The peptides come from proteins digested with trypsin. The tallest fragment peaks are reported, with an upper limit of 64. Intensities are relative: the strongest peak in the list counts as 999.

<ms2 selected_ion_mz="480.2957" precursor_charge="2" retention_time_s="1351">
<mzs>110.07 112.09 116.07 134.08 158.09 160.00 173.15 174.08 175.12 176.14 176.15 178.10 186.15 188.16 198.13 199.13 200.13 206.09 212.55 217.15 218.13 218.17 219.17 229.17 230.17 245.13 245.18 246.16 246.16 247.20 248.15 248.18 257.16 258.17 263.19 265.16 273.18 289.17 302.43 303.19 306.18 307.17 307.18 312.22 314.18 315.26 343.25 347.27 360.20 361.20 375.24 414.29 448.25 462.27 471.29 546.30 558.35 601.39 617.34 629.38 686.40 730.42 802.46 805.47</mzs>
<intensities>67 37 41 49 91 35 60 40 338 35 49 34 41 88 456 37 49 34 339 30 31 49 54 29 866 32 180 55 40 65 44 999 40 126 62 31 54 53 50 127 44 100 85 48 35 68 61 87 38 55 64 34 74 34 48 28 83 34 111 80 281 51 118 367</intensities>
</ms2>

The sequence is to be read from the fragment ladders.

Taking the precursor at m/z 480.2957 with its charge of 2+, we get a neutral mass of 958.577 Da.

y ladder, read from the C-terminal end, beginning with water plus a proton (19.018):
y1 175.12: +156.10 = R
y(n) 546.30: +371.18 = a gap that this step does not resolve
y(n) 617.34: +71.04 = A
MH+ minus the last y ion: 342.24 = L/I with the terminal +229.16

b ions in order from the N-terminus, measured from a proton (1.007):
b1 343.25: +342.24 = L/I with the terminal +229.16
b2 414.29: +71.04 = A
b4 558.35: +144.06 = perhaps G + S (order unknown)
b5 629.38: +71.03 = A
b6 686.40: +57.02 = G
The gap from the last b ion to the whole peptide (MH+, less water) is 255.17, which corresponds to perhaps R + V (order unknown)

Given the precursor mass, the b ion at 686.40 and the y ion at 175.12 break bonds that are 99.07 apart: V

From these steps alone: (tmt)-LA[144.06]AGVR. I and L are not distinguished.

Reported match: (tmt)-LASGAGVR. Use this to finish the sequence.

144.06: SG, 144.053 by calculation
Peptide mass: 958.576 Da (calculated).

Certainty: firm, 99%
Interpreted peaks:
imm R-NH3	112.09
y1-NH3	158.09
y1	175.12
tag ion	230.17
y2-NH3	257.16
y3-NH3	314.18
a1	315.26
b1	343.25
b2	414.29
prec-H2O^2	471.29
y6	546.30
b4	558.35
a5	601.39
y7	617.34
b5	629.38
b6	686.40